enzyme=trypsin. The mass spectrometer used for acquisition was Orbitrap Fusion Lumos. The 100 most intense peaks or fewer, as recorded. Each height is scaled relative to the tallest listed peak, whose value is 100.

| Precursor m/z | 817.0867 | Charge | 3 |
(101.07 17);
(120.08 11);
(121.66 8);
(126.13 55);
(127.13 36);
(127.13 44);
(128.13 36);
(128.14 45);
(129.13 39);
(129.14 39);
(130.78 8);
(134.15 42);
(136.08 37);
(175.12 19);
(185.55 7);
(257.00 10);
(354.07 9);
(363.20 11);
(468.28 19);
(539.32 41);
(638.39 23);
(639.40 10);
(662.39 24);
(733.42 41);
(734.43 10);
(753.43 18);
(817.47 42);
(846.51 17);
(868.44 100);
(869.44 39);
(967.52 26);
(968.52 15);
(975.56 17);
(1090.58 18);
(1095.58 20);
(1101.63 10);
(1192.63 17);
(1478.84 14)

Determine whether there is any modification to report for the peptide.
Yes, the following: a TMTpro tag on the N-terminus.

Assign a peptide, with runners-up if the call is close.
(tmtpro)-YAVDDVQYTDEIASVLTSR
Estimated probability: 0.99
Also possible: none found

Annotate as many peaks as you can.
868.44 [b5], 126.13 [reporter], 128.14 [reporter], 127.13 [reporter], 134.15 [reporter], 539.32 [b2], 733.42 [y7], 869.44 [b5 13C], 129.14 [reporter], 129.13 [reporter], 136.08 [immonium Y], 127.13 [reporter], 128.13 [reporter], 967.52 [b6], 662.39 [y6], 638.39 [b3], 1095.58 [b7], 468.28 [b1], 175.12 [y1], 1090.58 [y10], 975.56 [y9], 846.51 [y8], 101.07 [immonium Q], 968.52 [b6 13C], 363.20 [y3]

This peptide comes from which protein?
Xaa-Pro dipeptidase (Pepd, Q11136), residues 121 to 139.

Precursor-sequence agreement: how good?
That is an error of +1.5 ppm, since the calculated m/z is 817.0854.

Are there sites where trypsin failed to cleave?
The peptide contains none.

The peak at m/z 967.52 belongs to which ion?
m/z 967.52 corresponds to b6, i.e. the first 6 residues (YAVDDV), charge 1+.